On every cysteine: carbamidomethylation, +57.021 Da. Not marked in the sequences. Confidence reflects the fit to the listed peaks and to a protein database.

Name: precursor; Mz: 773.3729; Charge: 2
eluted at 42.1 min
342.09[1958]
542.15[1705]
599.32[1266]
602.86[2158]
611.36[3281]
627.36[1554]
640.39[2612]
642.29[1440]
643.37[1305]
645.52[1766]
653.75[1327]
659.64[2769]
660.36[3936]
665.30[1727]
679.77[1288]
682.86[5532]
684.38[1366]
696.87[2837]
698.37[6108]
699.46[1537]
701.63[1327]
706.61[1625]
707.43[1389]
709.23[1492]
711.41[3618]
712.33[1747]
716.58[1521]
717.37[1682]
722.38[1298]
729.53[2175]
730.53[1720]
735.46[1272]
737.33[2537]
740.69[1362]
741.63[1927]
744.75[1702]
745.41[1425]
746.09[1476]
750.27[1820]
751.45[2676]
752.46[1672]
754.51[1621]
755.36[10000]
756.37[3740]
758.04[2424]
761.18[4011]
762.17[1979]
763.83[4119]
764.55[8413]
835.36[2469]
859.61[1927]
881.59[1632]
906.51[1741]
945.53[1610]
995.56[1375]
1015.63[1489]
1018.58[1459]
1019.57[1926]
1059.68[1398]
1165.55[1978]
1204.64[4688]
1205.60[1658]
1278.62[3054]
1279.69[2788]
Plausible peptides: {"ALEAALAAGLHDACY": "85%", "other": "15%"}
Mass error: +1.2 ppm
Observed mass: 1544.731 Da
Cleavage: one end was not made by the enzyme
Peak identities: 764.55 = parent-H2O^2, 682.86 = b14^2, 1204.64 = b13, 711.41 = b8, 640.39 = b7, 835.36 = y7, 342.09 = y2, 712.33 = b8 13C, 906.51 = y8, 665.30 = y5, 1205.60 = b13 13C, 881.59 = b10, 1018.58 = b11

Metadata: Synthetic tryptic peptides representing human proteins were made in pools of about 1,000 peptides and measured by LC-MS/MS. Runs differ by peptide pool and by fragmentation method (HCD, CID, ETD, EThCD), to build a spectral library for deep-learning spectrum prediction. The sample: run type: standard; material: synthetic tryptic peptide pool. These are CID spectra acquired on Orbitrap Fusion ETD. Expect fragment mass errors of up to 0.5 m/z. The peptides are synthetic standards.